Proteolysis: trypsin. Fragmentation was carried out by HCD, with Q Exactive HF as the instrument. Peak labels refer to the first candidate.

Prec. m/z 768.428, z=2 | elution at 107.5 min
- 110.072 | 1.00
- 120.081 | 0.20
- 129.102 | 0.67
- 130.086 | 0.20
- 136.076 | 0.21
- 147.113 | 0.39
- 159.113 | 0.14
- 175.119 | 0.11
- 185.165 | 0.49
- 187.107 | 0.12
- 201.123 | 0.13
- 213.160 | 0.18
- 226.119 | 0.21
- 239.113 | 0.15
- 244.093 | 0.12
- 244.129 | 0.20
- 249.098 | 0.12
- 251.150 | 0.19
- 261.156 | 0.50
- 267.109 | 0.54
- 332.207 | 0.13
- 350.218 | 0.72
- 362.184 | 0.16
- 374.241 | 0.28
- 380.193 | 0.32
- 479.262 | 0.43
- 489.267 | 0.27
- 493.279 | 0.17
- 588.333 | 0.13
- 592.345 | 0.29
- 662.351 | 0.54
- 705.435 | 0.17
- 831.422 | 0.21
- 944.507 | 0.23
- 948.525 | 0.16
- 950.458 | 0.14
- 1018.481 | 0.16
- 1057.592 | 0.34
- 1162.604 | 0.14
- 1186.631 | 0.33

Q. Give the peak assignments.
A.
- y1, 147.113
- y2, 261.156
- y3, 374.241
- y4, 489.267
- y5, 588.333
- y7, 831.422
- y8, 944.507
- y9, 1057.592
- y10, 1186.631
- y11^2, 662.351
- b2, 213.160
- b3, 350.218
- b4, 479.262
- b5, 592.345
- b6, 705.435
- b8, 948.525
- b10, 1162.604
- y1-H2O, 129.102
- y1-NH3, 130.086
- y2-NH3, 244.129
- b3-H2O, 332.207
- a2, 185.165
- HE-CO internal, 239.113
- NE internal, 244.093
- HE-H2O internal, 249.098
- LH internal, 251.150
- HE internal, 267.109
- LHE-H2O internal, 362.184
- LHE internal, 380.193
- LHEL internal, 493.279
- imm(H), 110.072

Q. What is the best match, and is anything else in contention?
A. VLHELLNEVDLNK
Conf.: confident

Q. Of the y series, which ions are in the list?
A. y1, y2, y3, y4, y5, y7, y8, y9, y10 and y11.

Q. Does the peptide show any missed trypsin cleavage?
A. Zero missed sites.